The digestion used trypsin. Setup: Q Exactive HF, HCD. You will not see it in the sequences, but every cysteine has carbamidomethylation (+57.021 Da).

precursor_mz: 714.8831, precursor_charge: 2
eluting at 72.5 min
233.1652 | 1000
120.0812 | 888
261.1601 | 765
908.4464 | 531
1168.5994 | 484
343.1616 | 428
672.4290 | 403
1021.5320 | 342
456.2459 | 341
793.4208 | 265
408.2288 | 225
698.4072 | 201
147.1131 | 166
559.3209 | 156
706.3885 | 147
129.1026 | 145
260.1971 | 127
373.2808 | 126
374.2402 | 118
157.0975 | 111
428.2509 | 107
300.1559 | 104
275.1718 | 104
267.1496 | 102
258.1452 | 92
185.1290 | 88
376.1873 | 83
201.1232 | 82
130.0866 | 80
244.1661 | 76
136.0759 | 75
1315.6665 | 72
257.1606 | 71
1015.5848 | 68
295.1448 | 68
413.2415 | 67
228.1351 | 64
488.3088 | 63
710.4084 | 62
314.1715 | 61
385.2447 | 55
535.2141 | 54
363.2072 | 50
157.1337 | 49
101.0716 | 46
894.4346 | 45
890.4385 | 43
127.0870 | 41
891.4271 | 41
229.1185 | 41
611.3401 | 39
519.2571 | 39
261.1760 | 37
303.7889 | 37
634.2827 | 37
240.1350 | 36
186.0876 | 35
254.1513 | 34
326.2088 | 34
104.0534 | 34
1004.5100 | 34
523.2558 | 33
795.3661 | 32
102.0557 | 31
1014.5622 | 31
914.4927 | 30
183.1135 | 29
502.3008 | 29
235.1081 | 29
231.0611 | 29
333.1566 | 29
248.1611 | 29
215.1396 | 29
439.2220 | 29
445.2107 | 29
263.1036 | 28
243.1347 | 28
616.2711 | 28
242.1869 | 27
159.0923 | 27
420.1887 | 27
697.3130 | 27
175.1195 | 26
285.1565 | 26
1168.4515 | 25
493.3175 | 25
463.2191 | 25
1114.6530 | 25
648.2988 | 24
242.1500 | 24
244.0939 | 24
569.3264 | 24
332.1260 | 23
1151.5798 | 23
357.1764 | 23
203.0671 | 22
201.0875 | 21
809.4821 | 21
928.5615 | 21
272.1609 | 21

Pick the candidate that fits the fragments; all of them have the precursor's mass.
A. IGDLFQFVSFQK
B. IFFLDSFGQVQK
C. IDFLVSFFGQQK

IFFLDSFGQVQK, candidate B. Matches (b and y ions) = 3 for A, 13 for B and 5 for C.

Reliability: 99%
Ions assigned: 147.1131: y1, 275.1718: y2, 374.2402: y3, 502.3008: y4, 559.3209: y5, 706.3885: y6, 793.4208: y7, 908.4464: y8, 1021.5320: y9, 1168.5994: y10, 1315.6665: y11, 261.1601: b2, 408.2288: b3, 129.1026: y1-18, 130.0866: y1-17, 257.1606: y2-18, 258.1452: y2-17, 890.4385: y8-18, 891.4271: y8-17, 1004.5100: y9-17, 1151.5798: y10-17, 233.1652: a2, 186.0876: int GQ, 201.1232: int LD-28, 203.0671: int DS, 228.1351: int QV, 229.1185: int LD, 235.1081: int SF, 267.1496: int FF-28, 285.1565: int GQV, 295.1448: int FF, 333.1566: int FGQ, 376.1873: int FLD, 420.1887: int SFGQ, 463.2191: int FLDS, 523.2558: int FFLD, 101.0716: Q immonium, 120.0812: F immonium